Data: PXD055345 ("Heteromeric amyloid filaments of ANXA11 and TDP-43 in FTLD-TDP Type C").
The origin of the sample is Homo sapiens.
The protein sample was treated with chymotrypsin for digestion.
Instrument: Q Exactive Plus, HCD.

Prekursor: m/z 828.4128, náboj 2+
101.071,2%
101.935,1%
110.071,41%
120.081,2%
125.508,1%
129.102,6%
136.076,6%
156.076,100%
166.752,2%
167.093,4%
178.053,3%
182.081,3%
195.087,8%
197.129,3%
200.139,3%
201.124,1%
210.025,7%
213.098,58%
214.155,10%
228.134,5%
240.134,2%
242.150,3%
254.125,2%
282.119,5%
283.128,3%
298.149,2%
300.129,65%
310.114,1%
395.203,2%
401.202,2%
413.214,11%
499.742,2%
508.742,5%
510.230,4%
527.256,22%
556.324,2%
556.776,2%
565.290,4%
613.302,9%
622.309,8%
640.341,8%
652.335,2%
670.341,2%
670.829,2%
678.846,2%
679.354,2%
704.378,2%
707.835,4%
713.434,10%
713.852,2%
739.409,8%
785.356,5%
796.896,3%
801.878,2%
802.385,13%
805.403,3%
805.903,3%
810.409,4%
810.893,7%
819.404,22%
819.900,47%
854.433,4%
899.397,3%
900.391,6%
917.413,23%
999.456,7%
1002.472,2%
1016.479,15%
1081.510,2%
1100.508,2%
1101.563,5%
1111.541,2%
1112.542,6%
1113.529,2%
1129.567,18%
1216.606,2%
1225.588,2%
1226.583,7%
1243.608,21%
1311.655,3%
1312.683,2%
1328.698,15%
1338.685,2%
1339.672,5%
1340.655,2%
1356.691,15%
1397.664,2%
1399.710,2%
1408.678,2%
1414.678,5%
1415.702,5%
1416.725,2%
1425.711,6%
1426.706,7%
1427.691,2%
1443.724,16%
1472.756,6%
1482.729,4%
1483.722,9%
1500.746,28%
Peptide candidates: {"QITGRMDDVINISGH": 0.99}
Modified residues: none | Molecular formula: C68H114N22O24S | Calculated monoisotopic mass: 1654.8097 Da | Intensity explained: 86% | Cleavages seen: 10 of 14 | Protein match: Acetyl-coenzyme A synthetase 2-like, mitochondrial (ACSS1, Q9NUB1) | Species: Homo sapiens | Precursor neutral mass: 1654.811 Da | Residues whose order the peaks leave open: Q1-I2, T3-R5, M6-D7
Interpreted peaks:
- 101.07: a1
- 110.07: imm H
- 156.08: y1
- 195.09: y2-H2O
- 200.14: internal-IN-CO
- 201.12: internal-IS
- 213.10: y2
- 214.16: a2
- 228.13: internal-IN
- 242.15: b2
- 282.12: y3-H2O
- 300.13: y3
- 395.20: y4-H2O
- 413.21: y4
- 499.74: b9-H2O^2+
- 508.74: b9^2+
- 510.23: y5-NH3
- 527.26: y5
- 556.32: b5
- 556.78: b10-NH3^2+
- 565.29: b10^2+
- 613.30: b11-H2O^2+
- 622.31: b11^2+
- 640.34: y6
- 678.85: b12^2+
- 679.35: b12^2+ isotope
- 707.84: y13^2+
- 713.85: b13-NH3^2+
- 739.41: y7
- 785.36: b7-NH3
- 802.39: b7
- 819.40: p-H2O^2+
- 819.90: p-NH3^2+
- 854.43: y8
- 899.40: b8-H2O
- 900.39: b8-NH3
- 917.41: b8
- 999.46: b9-NH3
- 1016.48: b9
- 1100.51: y10
- 1101.56: a10
- 1112.54: b10-NH3
- 1129.57: b10
- 1225.59: b11-H2O
- 1226.58: b11-NH3
- 1243.61: b11
- 1328.70: a12
- 1338.69: b12-H2O
- 1339.67: b12-NH3
- 1356.69: b12
- 1414.68: y13
- 1425.71: b13-H2O
- 1426.71: b13-NH3
- 1443.72: b13
- 1472.76: a14
- 1482.73: b14-H2O
- 1483.72: b14-NH3
- 1500.75: b14